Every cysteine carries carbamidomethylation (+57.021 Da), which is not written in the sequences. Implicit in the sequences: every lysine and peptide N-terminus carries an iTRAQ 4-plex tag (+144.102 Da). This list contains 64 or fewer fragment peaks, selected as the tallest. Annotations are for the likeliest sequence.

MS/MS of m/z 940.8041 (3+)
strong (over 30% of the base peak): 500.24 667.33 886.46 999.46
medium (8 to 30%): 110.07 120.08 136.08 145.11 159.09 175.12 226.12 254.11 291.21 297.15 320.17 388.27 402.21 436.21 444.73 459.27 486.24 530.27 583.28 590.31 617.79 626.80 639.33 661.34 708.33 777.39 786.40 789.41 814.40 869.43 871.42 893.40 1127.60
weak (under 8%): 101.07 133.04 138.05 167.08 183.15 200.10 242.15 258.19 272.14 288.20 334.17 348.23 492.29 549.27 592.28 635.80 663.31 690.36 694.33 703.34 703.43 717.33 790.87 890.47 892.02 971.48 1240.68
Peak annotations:
175.12,y1+ +R
459.27,y4+ +GLN
590.31,y5+ +M
661.34,y6+ +A
789.41,y7+ +Q
886.46,y8+ +P
1127.60,y10+ +QL
1240.68,y11+ +L
402.21,b2+ +EQ
530.27,b3+ +Q
667.33,b4+ +H
334.17,b4++
814.40,b5+ +F
871.42,b6+ +G
436.21,b6++
500.24,b7++ +Q
592.28,b9++ +PS
635.80,b10++ +S
717.33,b11++ +Y
790.87,b12++ +F
272.14,y2-NH3+
869.43,y8-NH3+
583.28,b9-H2O++
626.80,b10-H2O++
708.33,b11-H2O++
639.33,a4+
786.40,a5+
200.10,internal QA
226.12,internal QP
242.15,internal LQ
297.15,internal PQA
101.07,imm Q
110.07,imm H
120.08,imm F
136.08,imm Y
145.11,cleaved tag
Best match: EQQHFGQPSSYFLQLPQAMGLNR
Confidence: high
Modified residues: only the fixed ones
Theoretical neutral mass: 2819.3935 Da
Precursor mass error: -1.1 ppm
Share of listed intensity explained: 68%
Bonds covered: 17 of 22
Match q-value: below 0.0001
Source protein: Kynurenine--oxoglutarate transaminase 1 (Kyat1, Q8BTY1)
Residues: 295-317
Observed mass: 2819.390 Da

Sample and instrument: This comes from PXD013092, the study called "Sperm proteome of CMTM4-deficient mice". This sample is of Mus musculus origin. Sample conditions: material: sperm; itraq mix: Cmtm4 knockout and wild type. The protein sample was treated with trypsin for digestion. Mass spectrometer used: Q Exactive.